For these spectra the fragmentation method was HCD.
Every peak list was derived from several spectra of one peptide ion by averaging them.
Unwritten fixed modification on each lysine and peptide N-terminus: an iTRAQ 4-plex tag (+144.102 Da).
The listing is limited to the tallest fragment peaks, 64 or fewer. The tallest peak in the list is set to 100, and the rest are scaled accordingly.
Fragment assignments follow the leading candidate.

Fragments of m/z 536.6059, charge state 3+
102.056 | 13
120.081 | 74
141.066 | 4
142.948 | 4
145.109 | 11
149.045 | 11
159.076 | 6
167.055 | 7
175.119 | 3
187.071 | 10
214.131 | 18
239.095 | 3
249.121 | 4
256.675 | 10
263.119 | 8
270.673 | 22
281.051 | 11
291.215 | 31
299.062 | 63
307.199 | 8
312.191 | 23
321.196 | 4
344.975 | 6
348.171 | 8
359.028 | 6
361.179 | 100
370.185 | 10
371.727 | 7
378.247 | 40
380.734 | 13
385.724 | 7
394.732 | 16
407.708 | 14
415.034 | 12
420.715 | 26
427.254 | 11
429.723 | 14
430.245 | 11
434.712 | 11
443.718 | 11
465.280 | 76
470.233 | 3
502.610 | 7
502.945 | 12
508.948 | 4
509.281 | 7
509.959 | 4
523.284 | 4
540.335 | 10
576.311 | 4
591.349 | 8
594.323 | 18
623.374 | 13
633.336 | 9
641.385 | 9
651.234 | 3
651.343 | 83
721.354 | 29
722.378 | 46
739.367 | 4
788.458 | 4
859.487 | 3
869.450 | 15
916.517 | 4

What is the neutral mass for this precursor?
The m/z less the proton mass (1.00728), all multiplied by 3, is 1606.796 Da.

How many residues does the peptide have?
12 residues in total.

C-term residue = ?
That is lysine (K).

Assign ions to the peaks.
imm E (102.056), imm F (120.081), whole tag (145.109), int. GE-CO (159.076), int. GE (187.071), b3-H3PO4²⁺ (214.131), int. TF (249.121), b3²⁺ (263.119), b4-H3PO4²⁺ (270.673), y1 (291.215), b5-H3PO4²⁺ (321.196), b5-H2O²⁺ (361.179), b5²⁺ (370.185), y2 (378.247), b6-H3PO4²⁺ (394.732), b3-H3PO4 (427.254), b7-H3PO4²⁺ (430.245), b6-H2O²⁺ (434.712), b6²⁺ (443.718), y3 (465.280), b7-H2O²⁺ (470.233), b9-H3PO4²⁺ (523.284), b4-H3PO4 (540.335), y4-H2O (576.311), y4 (594.323), y5-H2O (633.336), b5-H3PO4 (641.385), y5 (651.343), b5-H2O (721.354), y6 (722.378), b5 (739.367), b6-H3PO4 (788.458), b7-H3PO4 (859.487), y7 (869.450), b8-H3PO4 (916.517)

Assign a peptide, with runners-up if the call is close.
1. RGS(ph)LTFAGESSK [99%]

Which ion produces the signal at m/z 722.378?
m/z 722.378 = y6; the last 6 residues (AGESSK), charge 1+.

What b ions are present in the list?
b3, b5 and b6.